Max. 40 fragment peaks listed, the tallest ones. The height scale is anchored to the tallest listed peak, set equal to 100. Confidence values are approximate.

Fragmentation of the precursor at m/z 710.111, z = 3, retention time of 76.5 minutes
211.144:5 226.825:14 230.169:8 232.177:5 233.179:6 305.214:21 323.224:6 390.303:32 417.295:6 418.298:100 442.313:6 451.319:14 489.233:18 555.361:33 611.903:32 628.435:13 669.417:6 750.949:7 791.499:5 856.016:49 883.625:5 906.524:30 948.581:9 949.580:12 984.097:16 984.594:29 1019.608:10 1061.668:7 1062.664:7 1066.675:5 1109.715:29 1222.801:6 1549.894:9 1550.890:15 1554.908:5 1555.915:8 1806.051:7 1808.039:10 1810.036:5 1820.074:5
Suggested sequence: (tmtpro)-LPLYDLPEK(tmtpro)K(tmtpro)
Confidence: 99%
PTMs: a TMTpro tag on the N-terminus, a TMTpro tag on K9 and a TMTpro tag on K10 | Molecular formula: C82[13C]21H169N15[15N]6O25 | Monoisotopic mass: 2127.3125 Da | Intensity explained: 69% | Cleavages seen: 7 of 9 | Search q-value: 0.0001 | From protein: Chemotaxis protein (cheW, Q6MQA0) | Location: 147-156 | Organism: Bdellovibrio bacteriovorus | Residues whose order the peaks leave open: P2-L3, P7-E8
Explained peaks: internal-PL 211.144 | tag ion 305.214 | a1 390.303 | b1 418.298 | y2++ 442.313 | y1 451.319 | internal-PLYD 489.233 | y4++ 555.361 | y5++ 611.903 | b3 628.435 | y6++ 669.417 | y7++ 750.949 | b4 791.499 | y9++ 856.016 | y2 883.625 | b5 906.524 | b6 1019.608 | y4 1109.715 | y5 1222.801

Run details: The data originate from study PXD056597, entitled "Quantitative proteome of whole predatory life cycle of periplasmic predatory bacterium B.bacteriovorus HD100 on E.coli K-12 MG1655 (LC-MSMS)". Origin (species): Bdellovibrio bacteriovorus HD100. The sample: strain: HD100 and K-12 MG1655; material: cell pellet; genotype: wild type; medium: Ca/HEPES buffer. Digestion of the proteins employed trypsin. Spectra from Orbitrap Fusion Lumos.